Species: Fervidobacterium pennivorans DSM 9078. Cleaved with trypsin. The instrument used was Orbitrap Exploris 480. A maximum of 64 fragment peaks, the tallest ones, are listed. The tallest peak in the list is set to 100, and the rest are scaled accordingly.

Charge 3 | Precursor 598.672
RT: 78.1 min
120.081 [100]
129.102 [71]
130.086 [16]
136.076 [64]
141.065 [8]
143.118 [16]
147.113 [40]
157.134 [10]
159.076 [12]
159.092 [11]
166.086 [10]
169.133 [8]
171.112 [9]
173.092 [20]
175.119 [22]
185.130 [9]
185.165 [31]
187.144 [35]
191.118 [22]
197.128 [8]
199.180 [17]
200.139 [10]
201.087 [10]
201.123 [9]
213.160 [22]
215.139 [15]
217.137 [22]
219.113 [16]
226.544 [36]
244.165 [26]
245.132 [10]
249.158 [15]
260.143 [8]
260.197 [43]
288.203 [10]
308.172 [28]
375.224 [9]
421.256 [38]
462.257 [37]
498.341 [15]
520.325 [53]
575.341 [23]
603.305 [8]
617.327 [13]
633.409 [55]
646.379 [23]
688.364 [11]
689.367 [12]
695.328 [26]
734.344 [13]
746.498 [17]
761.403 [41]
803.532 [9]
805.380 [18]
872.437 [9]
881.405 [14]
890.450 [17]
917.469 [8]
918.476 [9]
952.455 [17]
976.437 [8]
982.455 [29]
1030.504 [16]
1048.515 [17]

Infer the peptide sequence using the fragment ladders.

For the precursor at m/z 598.672 in charge state 3+, the neutral mass is 1792.994 Da.

Take water plus a proton (19.018) as the start and read the y series from the C-terminus:
y1 147.113: +128.095 = K
y2 260.197: +113.084 = L/I
y3 375.224: +115.027 = D
y4 462.257: +87.033 = S
y5 575.341: +113.084 = L/I
y6 646.379: +71.038 = A
y7 761.403: +115.024 = D
y8 890.450: +129.047 = E
y10 1048.515: +158.065 = possibly A + S, or G + T
Delta mass, final y ion to intact peptide (MH+): 745.49 = unidentified residues

b ladder as read from the N-terminus, with a proton (1.007) as the base:
b2 171.112: +170.105 = possibly A + V, or G + L/I
b3 308.172: +137.060 = H
b4 421.256: +113.084 = L/I
b5 520.325: +99.069 = V
b6 633.409: +113.084 = L/I
b7 746.498: +113.089 = L/I

Combined: {170.105}HLVLL{158.065}EDALSDLK. These steps give only the mass of each gap. Each L may be isoleucine.

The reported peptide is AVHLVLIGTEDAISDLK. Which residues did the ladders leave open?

170.105 = AV (calculated 170.106)
158.065 = GT (calculated 158.069)
Total: 1792.993 Da calculated, 1792.994 Da from the precursor.

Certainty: 99%
Ion assignments: 129.10 y1-H2O | 130.09 y1-NH3 | 143.12 a2 | 147.11 y1 | 171.11 b2 | 260.20 y2 | 308.17 b3 | 375.22 y3 | 421.26 b4 | 462.26 y4 | 520.33 b5 | 575.34 y5 | 633.41 b6 | 646.38 y6 | 746.50 b7 | 761.40 y7 | 872.44 y8-H2O | 890.45 y8 | 1030.50 y10-H2O | 1048.52 y10